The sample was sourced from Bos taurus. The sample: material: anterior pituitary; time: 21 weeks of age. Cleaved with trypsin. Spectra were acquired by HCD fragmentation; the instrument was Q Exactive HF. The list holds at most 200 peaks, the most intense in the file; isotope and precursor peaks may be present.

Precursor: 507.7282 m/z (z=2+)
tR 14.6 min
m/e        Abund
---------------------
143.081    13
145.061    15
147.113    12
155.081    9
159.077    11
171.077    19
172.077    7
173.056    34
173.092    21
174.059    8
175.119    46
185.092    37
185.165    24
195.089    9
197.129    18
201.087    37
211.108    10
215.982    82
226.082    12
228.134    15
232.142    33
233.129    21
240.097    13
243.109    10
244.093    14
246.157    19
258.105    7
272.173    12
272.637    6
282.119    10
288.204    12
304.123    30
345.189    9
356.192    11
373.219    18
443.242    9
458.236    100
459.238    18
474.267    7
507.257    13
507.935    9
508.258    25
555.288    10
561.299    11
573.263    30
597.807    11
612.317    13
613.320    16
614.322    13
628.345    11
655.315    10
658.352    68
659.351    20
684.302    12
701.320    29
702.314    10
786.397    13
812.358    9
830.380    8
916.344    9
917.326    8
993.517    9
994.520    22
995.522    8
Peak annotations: 175.12 [y1 +R], 232.14 [y2 +G], 458.24 [y4 +PE], 573.26 [y5 +D], 701.32 [y6 +Q], 185.09 [b2 +(ac)-AA], 684.30 [y6-NH3], 812.36 [y7-H2O], 459.24 [y4 iso1]
Likeliest peptide: (ac)-AAEQDPEGR (0.99)
Formula: C40H63N13O18
Cleavages seen: 6 of 8
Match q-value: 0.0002
Order not fixed by the main ion series: A1-A2, P6-E7